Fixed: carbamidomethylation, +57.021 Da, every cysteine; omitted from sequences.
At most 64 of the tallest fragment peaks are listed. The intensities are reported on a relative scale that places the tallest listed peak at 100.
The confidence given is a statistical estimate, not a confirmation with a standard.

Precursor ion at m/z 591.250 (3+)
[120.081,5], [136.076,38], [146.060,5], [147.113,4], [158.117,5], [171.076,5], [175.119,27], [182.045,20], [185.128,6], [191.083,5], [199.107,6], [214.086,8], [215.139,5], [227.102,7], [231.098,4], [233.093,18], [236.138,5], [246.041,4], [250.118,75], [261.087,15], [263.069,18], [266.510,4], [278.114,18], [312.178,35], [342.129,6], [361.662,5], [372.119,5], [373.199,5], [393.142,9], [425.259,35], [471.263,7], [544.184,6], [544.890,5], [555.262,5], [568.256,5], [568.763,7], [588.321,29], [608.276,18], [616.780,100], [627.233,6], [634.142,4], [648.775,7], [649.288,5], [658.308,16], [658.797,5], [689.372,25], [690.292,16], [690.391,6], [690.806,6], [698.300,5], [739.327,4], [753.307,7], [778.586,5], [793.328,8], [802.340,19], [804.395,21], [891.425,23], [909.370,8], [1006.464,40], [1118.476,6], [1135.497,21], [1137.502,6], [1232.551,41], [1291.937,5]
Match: NYDM[Oxidation]PEDSDTYLHR
Posterior probability: 90%
Mods: oxidation on M4
Stretches of unproven order: N1-Y2
Peaks accounted for:
  175.12 y1
  312.18 y2
  425.26 y3
  588.32 y4
  689.37 y5
  804.40 y6
  891.43 y7
  1006.46 y8
  1135.50 y9
  568.26 y9++
  1232.55 y10
  616.78 y10++
  690.29 y11++
  278.11 b2
  393.14 b3
  1118.48 y9-NH3
  608.28 y10-NH3++
  261.09 b2-NH3
  250.12 a2
  199.11 internal PE-CO
  227.10 internal PE
  263.07 internal DM[Oxidation]
  342.13 internal PED
  544.18 internal PEDSD
  136.08 Y immonium

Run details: Derived from Homo sapiens. Conditions of this sample: run type: fraction series; strain: HEK293; material: cells; fraction: 06. The spectra were recorded with HCD fragmentation.